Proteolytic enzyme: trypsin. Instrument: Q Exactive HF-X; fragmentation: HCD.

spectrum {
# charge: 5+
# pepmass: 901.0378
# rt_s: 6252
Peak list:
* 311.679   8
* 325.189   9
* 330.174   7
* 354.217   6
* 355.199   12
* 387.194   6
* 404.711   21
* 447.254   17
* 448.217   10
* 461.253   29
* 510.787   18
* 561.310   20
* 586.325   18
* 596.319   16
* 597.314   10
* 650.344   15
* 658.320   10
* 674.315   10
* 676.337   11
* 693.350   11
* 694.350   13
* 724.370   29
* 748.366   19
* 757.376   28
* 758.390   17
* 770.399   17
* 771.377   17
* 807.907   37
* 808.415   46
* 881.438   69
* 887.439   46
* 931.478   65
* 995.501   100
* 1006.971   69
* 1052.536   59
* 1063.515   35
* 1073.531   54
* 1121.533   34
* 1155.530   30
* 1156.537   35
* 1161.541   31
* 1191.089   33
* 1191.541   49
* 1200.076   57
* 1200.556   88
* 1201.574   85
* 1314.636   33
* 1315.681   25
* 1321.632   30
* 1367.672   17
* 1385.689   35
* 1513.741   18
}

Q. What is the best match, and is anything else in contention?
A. HKPGMVSALVTMYSHEEDIDSAIEVFTQAIQWYQSHQPK (confidence 99%)

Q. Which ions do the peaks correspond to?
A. y5 = 596.319, y6 = 724.370, y7 = 887.439, y8 = 1073.531, y9 = 1201.574, y10 = 1314.636, y11 = 1385.689, y11^2 = 693.350, y12 = 1513.741, y12^2 = 757.376, y13^2 = 807.907, y14^2 = 881.438, y16^2 = 995.501, b6 = 650.344, b8 = 808.415, b8^2 = 404.711, b9^2 = 461.253, b10^2 = 510.787, b11^2 = 561.310, b18^2 = 1006.971, b19^2 = 1063.515, b22^2 = 1200.076, y3-18 = 354.217, y3-17 = 355.199, y11-18 = 1367.672, y12-18^2 = 748.366, b21-18^2 = 1155.530, b22-17^2 = 1191.541, internal FTQA = 448.217